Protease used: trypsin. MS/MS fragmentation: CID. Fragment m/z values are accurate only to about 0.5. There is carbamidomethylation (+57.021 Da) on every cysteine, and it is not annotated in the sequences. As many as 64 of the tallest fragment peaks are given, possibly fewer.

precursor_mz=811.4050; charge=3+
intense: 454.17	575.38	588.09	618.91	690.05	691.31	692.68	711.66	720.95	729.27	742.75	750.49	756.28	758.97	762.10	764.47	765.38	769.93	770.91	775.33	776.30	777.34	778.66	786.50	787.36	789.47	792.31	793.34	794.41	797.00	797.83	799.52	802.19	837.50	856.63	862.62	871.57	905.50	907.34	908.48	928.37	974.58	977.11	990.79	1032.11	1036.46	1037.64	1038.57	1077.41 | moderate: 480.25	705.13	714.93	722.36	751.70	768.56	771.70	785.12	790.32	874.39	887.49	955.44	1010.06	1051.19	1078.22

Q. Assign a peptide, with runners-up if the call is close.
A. LFETSLLTSGFSLEDPNTFGTR
Posterior probability: 99%

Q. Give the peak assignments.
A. 454.17 (y8²⁺) | 480.25 (y4) | 575.38 (y10²⁺) | 618.91 (y11²⁺) | 691.31 (b6) | 692.68 (y12²⁺) | 720.95 (y13²⁺) | 764.47 (y14²⁺) | 775.33 (y7-NH3) | 792.31 (y7) | 871.57 (y16²⁺) | 887.49 (b8-H2O) | 905.50 (b8) | 907.34 (y8) | 908.48 (y8 isotope) | 928.37 (y17²⁺) | 977.11 (b18²⁺) | 1036.46 (y9)

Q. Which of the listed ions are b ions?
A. b6, b8 and b18.